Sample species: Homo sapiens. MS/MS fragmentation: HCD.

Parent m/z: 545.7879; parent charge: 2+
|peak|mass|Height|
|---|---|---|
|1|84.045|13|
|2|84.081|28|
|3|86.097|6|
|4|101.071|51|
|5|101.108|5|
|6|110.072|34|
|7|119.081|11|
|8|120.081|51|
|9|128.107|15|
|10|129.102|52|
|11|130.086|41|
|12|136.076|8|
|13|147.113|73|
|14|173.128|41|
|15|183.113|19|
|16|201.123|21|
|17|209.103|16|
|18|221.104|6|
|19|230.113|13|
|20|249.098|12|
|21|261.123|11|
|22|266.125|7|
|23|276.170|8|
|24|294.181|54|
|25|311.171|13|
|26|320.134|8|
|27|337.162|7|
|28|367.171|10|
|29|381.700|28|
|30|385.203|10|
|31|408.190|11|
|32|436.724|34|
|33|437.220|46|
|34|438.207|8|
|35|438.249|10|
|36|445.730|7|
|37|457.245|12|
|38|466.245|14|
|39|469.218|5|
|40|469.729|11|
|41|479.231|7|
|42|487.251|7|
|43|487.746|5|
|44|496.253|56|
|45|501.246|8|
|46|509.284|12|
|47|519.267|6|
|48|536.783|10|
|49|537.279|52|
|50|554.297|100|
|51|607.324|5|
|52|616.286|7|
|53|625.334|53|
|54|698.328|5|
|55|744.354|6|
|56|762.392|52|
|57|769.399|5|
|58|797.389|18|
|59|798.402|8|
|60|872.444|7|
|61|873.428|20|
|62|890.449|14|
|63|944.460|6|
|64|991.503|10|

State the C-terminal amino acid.
It is lysine (K).

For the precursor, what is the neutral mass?
1089.561 Da, obtained as 2 × (m/z − 1.00728).

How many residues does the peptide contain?
The peptide is 9 residues long.

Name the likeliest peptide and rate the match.
VTQHAPYFK 99%

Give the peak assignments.
y4 = 554.297; y1 = 147.113; y8++ = 496.253; y2 = 294.181; y5 = 625.334; y1-H2O = 129.102; y6 = 762.392; b5 = 537.279; immonium F = 120.081; immonium Q = 101.071; y7-NH3++ = 437.220; a2 = 173.128; y1-NH3 = 130.086; immonium H = 110.072; immonium K-NH3 = 84.081; y6++ = 381.700; b2 = 201.123; y7-NH3 = 873.428; b2-H2O = 183.113; b7 = 797.389; internal-HA = 209.103; b4 = 466.245; y7 = 890.449; b3-H2O = 311.171; internal-TQ = 230.113; immonium Q-NH3 = 84.045; a5 = 509.284; y3 = 457.245; internal-PY = 261.123; internal-PYF = 408.190; internal-TQH = 367.171; y8 = 991.503; precursor-H2O++ = 536.783; immonium Y = 136.076; internal-TQHA = 438.207; y2-H2O = 276.170; internal-QHA = 337.162; y7++ = 445.730; internal-QH = 266.125; internal-APYF = 479.231; y8-H2O++ = 487.251; b5-H2O = 519.267; b8 = 944.460; a7 = 769.399; internal-HAPY = 469.218; immonium K = 101.108

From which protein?
Thioredoxin-dependent peroxide reductase, mitochondrial (PRDX3, P30048), residues 65 to 73.

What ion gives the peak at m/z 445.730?
The peak at m/z 445.730 is assigned to y7++, which represents the last 7 residues (QHAPYFK), charge 2+.

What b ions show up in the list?
b2, b4, b5, b7 and b8.

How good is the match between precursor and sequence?
Calculated m/z: 545.7876; error: +0.5 ppm.